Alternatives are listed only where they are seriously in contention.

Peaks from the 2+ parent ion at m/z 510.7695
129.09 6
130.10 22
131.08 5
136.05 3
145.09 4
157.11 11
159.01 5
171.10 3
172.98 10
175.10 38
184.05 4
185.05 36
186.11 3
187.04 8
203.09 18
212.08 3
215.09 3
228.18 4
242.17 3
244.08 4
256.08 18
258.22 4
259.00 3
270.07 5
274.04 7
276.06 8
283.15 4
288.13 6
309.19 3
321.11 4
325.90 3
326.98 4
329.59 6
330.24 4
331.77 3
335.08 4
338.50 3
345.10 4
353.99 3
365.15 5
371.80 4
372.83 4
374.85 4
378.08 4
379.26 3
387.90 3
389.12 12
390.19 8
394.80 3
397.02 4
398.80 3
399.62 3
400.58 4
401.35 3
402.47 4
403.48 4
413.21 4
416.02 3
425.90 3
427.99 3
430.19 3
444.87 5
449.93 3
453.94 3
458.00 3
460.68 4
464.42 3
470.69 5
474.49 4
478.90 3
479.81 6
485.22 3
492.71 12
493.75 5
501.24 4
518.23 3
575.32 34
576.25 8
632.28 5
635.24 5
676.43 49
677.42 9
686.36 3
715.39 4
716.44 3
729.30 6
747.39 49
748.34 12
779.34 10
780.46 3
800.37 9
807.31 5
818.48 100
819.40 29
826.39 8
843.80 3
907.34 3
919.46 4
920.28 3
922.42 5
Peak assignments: {"y1-H2O": 157.11, "y1 or a2": 175.10, "b2-H2O": 185.05, "b2": 203.09, "b3-H2O": 256.08, "b3": 274.04, "y2": 276.06, "b4": 345.10, "y3": 389.12, "b6-H2O": 485.22, "y4": 518.23, "y5": 575.32, "y5+i": 576.25, "b7": 632.28, "y6": 676.43, "y6+i": 677.42, "y7": 747.39, "y7+i": 748.34, "y8-H2O": 800.37, "y8": 818.48, "y8+i": 819.40, "y9": 919.46, "y9+i": 920.28}
Call: TTAATGEITR
Confidence in the match: 0.99
Molecular formula: C41H73N13O17
Theoretical neutral mass: 1019.5247 Da
Error: -0.3 ppm
Share of listed intensity explained: 57%
Bonds covered: 8 of 9
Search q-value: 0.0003
Source protein: Uncharacterized protein (A0A3Q7FJ73)
Observed mass: 1019.524 Da
Stretches of unproven order: T9-R10

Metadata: Organism: Solanum lycopersicum. Sample conditions: strain: Micro-Tom; material: fruit plastoglobules. The proteins underwent trypsin digestion. Acquisition instrument: Orbitrap Exploris 480. Fragments were measured at unit resolution, so match them within 0.5 m/z.